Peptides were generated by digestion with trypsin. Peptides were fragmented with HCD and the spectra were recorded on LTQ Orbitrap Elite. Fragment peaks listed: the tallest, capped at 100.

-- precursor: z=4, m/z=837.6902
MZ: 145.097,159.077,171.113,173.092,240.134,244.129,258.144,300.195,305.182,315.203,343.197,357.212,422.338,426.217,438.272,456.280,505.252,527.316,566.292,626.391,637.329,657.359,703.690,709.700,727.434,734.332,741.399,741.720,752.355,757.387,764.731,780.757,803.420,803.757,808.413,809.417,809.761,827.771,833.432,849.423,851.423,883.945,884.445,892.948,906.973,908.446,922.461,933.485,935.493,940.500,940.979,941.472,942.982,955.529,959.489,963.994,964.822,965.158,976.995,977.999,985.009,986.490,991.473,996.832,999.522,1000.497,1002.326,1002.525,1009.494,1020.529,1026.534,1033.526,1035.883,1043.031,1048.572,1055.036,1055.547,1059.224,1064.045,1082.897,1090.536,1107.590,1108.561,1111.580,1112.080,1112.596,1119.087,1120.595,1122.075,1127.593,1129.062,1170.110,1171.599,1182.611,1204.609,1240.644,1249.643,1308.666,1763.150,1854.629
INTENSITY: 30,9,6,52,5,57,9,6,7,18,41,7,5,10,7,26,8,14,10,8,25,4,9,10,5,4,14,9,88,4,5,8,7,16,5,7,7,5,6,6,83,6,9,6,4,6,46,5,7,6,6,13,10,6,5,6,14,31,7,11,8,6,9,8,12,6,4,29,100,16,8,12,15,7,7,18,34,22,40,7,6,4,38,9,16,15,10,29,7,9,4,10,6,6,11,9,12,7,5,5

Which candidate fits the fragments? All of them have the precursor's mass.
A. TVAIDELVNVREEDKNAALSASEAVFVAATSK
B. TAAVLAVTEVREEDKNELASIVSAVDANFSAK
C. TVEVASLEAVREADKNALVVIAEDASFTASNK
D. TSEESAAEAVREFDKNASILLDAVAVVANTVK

Option B.

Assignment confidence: 99%
Peak identities:
145.10,a2
159.08,internal AS
171.11,internal AV
173.09,b2
240.13,internal VSA-18
244.13,b3
258.14,internal VSA
305.18,y3
315.20,a4
343.20,b4
357.21,internal VSAV
426.22,y8(2+)
438.27,b5-18
456.28,b5
505.25,y10(2+)
527.32,b6
566.29,y5
626.39,b7
637.33,y6
709.70,b20(3+)
727.43,b8
752.36,y7
809.42,b23(3+)
833.43,p-17(4+)
851.42,y8
922.46,y9
964.82,y27(3+)
965.16,y27(3+) isotope
985.01,b18(2+)
991.47,y10-18
1002.53,y28(3+)
1009.49,y10
1020.53,b19(2+)
1055.04,b20-18(2+)
1055.55,b20-17(2+)
1059.22,y30(3+)
1064.05,b20(2+)
1082.90,y31(3+)
1090.54,y11-18
1108.56,y11
1111.58,b21-18(2+)
1112.08,b21-17(2+)
1120.60,b21(2+)
1170.11,b22(2+)
1204.61,y12-17
1240.64,b24-17(2+)
1308.67,y13